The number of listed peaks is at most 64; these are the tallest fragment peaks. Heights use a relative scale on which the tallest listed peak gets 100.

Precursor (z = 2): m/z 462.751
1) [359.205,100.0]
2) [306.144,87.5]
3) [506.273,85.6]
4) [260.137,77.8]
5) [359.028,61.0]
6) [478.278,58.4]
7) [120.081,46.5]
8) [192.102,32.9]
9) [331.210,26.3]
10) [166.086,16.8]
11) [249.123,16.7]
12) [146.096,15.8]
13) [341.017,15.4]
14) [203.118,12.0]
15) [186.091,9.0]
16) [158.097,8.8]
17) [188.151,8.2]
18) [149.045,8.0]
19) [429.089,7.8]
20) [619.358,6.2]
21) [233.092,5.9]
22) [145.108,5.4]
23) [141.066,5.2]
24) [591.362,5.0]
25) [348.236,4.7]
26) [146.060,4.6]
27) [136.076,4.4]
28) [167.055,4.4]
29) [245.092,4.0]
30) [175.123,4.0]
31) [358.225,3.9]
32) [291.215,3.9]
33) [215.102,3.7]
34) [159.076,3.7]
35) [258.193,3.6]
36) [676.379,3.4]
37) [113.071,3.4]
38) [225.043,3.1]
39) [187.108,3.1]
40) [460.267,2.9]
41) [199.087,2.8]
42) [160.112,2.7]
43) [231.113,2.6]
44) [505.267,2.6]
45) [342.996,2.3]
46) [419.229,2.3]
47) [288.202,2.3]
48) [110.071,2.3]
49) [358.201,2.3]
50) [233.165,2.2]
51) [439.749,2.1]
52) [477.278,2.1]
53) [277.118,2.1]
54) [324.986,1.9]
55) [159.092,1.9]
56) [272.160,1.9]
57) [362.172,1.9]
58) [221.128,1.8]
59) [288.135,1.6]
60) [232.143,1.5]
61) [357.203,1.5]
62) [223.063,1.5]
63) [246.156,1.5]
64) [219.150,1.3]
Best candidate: (itraq4)-DVFLVGM
How sure: 60%
Lower-ranked matches: (itraq4)-DVFLGVM [5%]
These differ by one swap of neighbours.
Neutral mass: 923.487 Da
Peaks accounted for for the first candidate:
ion	m/z
immonium F	120.081
cleaved tag	145.108
a1	232.143
b1	260.137
y3-H2O	288.135
y3	306.144
a2	331.210
b2	359.205
y4	419.229
a3	478.278
b3	506.273
a4	591.362
b4	619.358

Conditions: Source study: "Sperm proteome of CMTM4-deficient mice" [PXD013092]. Derived from Mus musculus. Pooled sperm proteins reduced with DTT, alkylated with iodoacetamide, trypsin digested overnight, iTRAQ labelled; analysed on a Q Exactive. Sample conditions: material: sperm; itraq mix: Cmtm4 knockout and wild type. Proteolysis was carried out with trypsin. Spectrometer: Q Exactive.